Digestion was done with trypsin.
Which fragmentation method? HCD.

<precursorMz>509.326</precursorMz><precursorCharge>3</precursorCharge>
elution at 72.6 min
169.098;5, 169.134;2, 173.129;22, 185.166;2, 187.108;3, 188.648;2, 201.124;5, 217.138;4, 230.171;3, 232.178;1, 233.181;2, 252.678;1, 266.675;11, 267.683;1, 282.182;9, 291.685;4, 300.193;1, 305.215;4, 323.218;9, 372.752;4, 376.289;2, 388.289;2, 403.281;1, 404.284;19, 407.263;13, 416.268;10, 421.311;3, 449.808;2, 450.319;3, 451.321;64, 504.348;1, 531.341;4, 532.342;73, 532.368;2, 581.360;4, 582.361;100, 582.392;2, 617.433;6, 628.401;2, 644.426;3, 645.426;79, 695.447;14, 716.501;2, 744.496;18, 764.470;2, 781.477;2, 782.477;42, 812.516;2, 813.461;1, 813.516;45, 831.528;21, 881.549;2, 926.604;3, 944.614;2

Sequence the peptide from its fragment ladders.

The neutral mass is 1524.956 Da for the 3+ precursor at m/z 509.326.

Beginning at water plus a proton (19.018), read the y ions from the C-terminus:
y1 451.321: +432.303 = K(+304.21)
y2 582.361: +131.040 = M
y3 695.447: +113.086 = L/I
y4 782.477: +87.030 = S
y5 881.549: +99.072 = V
The last y ion falls 644.41 short of MH+, which corresponds to a gap of unknown composition

Reading from the N-terminal end, the b series starts at a proton (1.007):
b1 404.284: +403.277 = V with the terminal +304.21
b2 532.342: +128.058 = Q
b3 645.426: +113.084 = L/I
b4 744.496: +99.070 = V
b5 831.528: +87.032 = S
b6 944.614: +113.086 = L/I
The last b ion falls 563.34 short of MH+ minus water, which corresponds to a gap that fits K(+304.21) + M (order open)

So the match is [+304.2071]-VQLVSIMK[+304.2071], and its mass works out to 1524.956 Da. The steps do not tell L from I, so the letters chosen there are not shown by the ladders.

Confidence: 0.99
Peak labels: VS-H2O internal at 169.10; SI-CO internal at 173.13; VS internal at 187.11; SI internal at 201.12; LVS-H2O internal at 282.18; y2^2 at 291.69; LVS internal at 300.19; tag ion at 305.22; a1 at 376.29; b1 at 404.28; y1 at 451.32; a2 at 504.35; b2 at 532.34; y2 at 582.36; a3 at 617.43; b3-NH3 at 628.40; b3 at 645.43; y3 at 695.45; a4 at 716.50; b4 at 744.50; y4-H2O at 764.47; y4 at 782.48; b5-H2O at 813.52; b5 at 831.53; y5 at 881.55; b6-H2O at 926.60; b6 at 944.61